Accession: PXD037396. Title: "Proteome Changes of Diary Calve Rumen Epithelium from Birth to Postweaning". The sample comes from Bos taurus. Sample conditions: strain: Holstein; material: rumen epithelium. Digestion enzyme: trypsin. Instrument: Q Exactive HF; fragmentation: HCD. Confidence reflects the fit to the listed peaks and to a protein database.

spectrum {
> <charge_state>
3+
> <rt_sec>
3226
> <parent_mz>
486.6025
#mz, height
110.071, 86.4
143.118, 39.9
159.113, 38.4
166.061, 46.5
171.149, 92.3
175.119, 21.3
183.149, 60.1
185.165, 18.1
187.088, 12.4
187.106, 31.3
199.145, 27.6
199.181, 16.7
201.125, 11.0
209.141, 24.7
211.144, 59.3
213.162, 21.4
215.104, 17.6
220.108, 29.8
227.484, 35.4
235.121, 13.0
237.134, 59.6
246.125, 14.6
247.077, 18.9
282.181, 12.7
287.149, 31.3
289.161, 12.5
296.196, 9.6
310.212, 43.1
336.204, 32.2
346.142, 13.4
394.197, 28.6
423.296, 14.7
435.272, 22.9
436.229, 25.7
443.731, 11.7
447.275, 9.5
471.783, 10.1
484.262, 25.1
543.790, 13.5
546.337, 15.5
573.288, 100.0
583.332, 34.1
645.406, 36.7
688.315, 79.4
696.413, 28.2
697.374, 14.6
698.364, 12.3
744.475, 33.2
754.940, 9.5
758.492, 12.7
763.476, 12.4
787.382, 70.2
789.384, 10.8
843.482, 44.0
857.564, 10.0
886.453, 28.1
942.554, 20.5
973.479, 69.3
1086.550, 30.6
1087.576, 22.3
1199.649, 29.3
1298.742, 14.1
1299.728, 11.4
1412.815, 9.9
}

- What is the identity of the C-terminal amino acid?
  Residue: arginine (R).

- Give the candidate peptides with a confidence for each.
  1) GLMDVVFLVHATR, 0.99

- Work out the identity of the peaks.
  110.071 = immonium H, 843.482 = y7, 143.118 = a2, 583.332 = y5, 696.413 = y6, 484.262 = y4, 175.119 = y1, 942.554 = y8, 471.783 = y8^2+
Looks chimeric with: VVVHPLVLLSVVDHFNR/4 at m/z 486.54, with 199.145 = b2, 289.161 = y2, 435.272 = b4, 436.229 = y3, 573.288 = y4, 645.406 = b6, 688.315 = y5, 744.475 = b7, 787.382 = y6, 857.564 = b8, 886.453 = y7, 973.479 = y8, 1199.649 = y10